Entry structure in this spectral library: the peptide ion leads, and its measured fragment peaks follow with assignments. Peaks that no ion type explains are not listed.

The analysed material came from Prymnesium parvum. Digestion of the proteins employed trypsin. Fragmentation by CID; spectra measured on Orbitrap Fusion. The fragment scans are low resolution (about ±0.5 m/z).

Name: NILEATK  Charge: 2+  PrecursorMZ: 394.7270
200.21	52.29 (a2)
228.13	38.04 (b2)
341.28	2.37 (b3)
385.77	12.32 (precursor-H2O++)
448.26	5.10 (y4)
561.42	100.00 (y5)
Confidence: confident

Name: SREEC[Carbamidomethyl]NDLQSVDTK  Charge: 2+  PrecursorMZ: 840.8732
248.17	19.04 (y2)
363.20	11.65 (y3)
549.25	15.78 (y5)
776.38	8.38 (b6)
891.28	44.95 (b7)
1132.40	27.49 (b9)
1433.70	100.00 (b12)
1434.58	47.68 (b12 iso1)
1534.71	8.90 (b13)
Confidence: confident

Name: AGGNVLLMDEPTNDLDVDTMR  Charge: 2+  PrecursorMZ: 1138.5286
522.18	9.62 (y4)
590.39	11.74 (y10++)
608.24	14.17 (b7-NH3)
621.30	15.37 (y5)
736.28	15.76 (y6)
739.28	13.34 (b8-NH3)
849.58	8.53 (y7)
871.48	15.13 (b9)
964.61	9.45 (y8)
983.43	18.16 (b10-NH3)
989.04	9.33 (y17++)
1000.47	19.53 (b10)
1276.61	100.00 (y11)
1277.58	29.11 (y11 iso1)
1405.70	12.29 (y12)
1520.69	52.81 (y13)
1651.67	47.29 (y14)
1652.70	29.05 (y14 iso1)
1764.81	21.51 (y15)
1765.86	21.03 (y15 iso1)
Confidence: confident